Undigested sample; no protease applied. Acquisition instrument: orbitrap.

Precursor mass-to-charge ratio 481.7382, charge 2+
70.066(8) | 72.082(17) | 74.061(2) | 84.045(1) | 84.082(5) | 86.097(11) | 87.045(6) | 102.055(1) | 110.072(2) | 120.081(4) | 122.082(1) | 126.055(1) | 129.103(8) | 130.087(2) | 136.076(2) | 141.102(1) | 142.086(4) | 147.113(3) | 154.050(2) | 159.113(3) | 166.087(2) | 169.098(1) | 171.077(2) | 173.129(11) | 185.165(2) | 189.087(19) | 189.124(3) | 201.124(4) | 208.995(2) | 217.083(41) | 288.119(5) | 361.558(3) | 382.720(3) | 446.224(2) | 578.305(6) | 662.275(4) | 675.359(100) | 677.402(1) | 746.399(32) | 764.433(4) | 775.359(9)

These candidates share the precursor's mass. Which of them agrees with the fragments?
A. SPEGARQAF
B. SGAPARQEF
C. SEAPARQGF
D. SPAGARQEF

C
Ion matches (b and y): 1 for A, 1 for B, 6 for C and 1 for D.

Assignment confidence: confident, 99%
Ion assignments:
immonium P: 70.07
immonium E-H2O: 84.05
immonium E: 102.06
immonium F: 120.08
int(AP-CO): 141.10
y1: 166.09
int(AP): 169.10
a2: 189.09
b2: 217.08
b3: 288.12
y5: 578.31
y6: 675.36
y7: 746.40